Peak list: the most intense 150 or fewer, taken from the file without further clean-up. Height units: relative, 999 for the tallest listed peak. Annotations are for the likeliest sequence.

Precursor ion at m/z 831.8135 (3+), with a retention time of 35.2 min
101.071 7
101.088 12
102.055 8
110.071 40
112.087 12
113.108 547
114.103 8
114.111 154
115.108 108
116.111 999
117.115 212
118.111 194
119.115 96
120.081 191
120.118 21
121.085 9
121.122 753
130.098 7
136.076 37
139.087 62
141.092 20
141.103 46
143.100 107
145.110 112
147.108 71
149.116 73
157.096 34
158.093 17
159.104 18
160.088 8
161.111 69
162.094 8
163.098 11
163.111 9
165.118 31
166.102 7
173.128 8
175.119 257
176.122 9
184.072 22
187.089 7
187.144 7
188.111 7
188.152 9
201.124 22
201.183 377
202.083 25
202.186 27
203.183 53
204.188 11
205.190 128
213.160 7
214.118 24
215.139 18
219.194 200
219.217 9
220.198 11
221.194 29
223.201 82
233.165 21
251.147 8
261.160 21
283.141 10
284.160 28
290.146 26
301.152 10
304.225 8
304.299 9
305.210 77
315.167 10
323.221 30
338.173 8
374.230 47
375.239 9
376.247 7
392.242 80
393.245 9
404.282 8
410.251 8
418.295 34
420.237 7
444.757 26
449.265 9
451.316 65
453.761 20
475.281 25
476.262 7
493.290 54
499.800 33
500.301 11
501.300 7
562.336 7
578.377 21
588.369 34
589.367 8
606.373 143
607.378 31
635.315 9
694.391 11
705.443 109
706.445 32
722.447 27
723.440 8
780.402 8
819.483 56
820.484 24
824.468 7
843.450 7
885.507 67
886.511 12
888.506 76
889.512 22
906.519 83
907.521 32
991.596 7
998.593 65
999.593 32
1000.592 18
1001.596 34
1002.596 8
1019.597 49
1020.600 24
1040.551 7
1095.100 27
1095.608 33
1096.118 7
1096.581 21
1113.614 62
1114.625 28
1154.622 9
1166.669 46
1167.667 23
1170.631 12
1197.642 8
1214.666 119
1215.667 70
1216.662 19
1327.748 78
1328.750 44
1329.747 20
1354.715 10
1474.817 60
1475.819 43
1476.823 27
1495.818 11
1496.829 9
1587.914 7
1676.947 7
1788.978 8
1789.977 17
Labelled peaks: 112.087: Imm-R-NH3; 113.108: reporter; 114.103: reporter; 114.111: reporter; 115.108: reporter; 116.111: reporter; 117.115: reporter; 118.111: reporter; 119.115: reporter; 120.118: reporter; 121.122: reporter; 136.076: Imm-Y; 158.093: y_1-NH3+; 173.128: SL-CO internal; 175.119: y_1+; 176.122: y_1+ isotope; 184.072: NS-H2O internal; 187.144: TL-CO internal; 201.124: SL internal; 202.083: NS internal; 213.160: LV internal; 214.118: VN internal; 215.139: TL internal; 233.165: LF-CO internal; 261.160: LF internal; 283.141: VNS-H2O internal; 290.146: y_2+; 301.152: VNS internal; 305.210: whole tag; 315.167: NSL internal; 392.242: b_1+; 393.245: b_1+ isotope; 475.281: b_2-H2O+; 493.290: b_2+; 499.800: y_5++; 500.301: y_5++ isotope; 578.377: a_3+; 588.369: b_3-H2O+; 589.367: b_3-H2O+ isotope; 606.373: b_3+; 607.378: b_3+ isotope; 705.443: b_4+; 706.445: b_4+ isotope; 722.447: y_3+; 819.483: b_5+; 820.484: b_5+ isotope; 885.507: y_4+; 886.511: y_4+ isotope; 888.506: b_6-H2O+; 889.512: b_6-H2O+ isotope; 906.519: b_6+; 907.521: b_6+ isotope; 998.593: y_5+; 999.593: y_5+ isotope; 1000.592: y_5+ 2nd isotope; 1001.596: b_7-H2O+; 1002.596: b_7-H2O+ isotope; 1019.597: b_7+; 1020.600: b_7+ isotope; 1096.581: y_6-NH3+; 1113.614: y_6+; 1114.625: y_6+ isotope; 1166.669: b_8+; 1167.667: b_8+ isotope; 1197.642: y_7-NH3+; 1214.666: y_7+; 1215.667: y_7+ isotope; 1216.662: y_7+ 2nd isotope; 1327.748: y_8+; 1328.750: y_8+ isotope; 1329.747: y_8+ 2nd isotope; 1474.817: y_9+; 1475.819: y_9+ isotope; 1476.823: y_9+ 2nd isotope; 1495.818: b_11+; 1496.829: b_11+ isotope; 1587.914: y_10+; 1788.978: y_12+; 1789.977: y_12+ isotope
Hits:
  [+304.2054]-STLVNSLFLTDLYK[+304.2054]DR, 99%
Modified residues: an iTRAQ 8-plex tag on the N-terminus and an iTRAQ 8-plex tag on K14
Chemical formula: C99[13C]14H185N27[15N]2O33
Intensity explained: 70%
Backbone bonds with an ion: 15 of 15
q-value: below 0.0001
Residues the ladder does not order: none

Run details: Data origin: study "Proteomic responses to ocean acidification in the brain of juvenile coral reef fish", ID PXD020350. Taxon: Acanthochromis polyacanthus. Experimental condition: material: whole brain; time: juvenile, 5 weeks old; extract: protein, tryptic peptides, SCX fractionated; mixed channels: control and elevated CO2 (short-term, long-term, inter-generational) for sensitive and tolerant parental phenotypes. The peptides come from proteins digested with trypsin. Recorded on Q Exactive HF.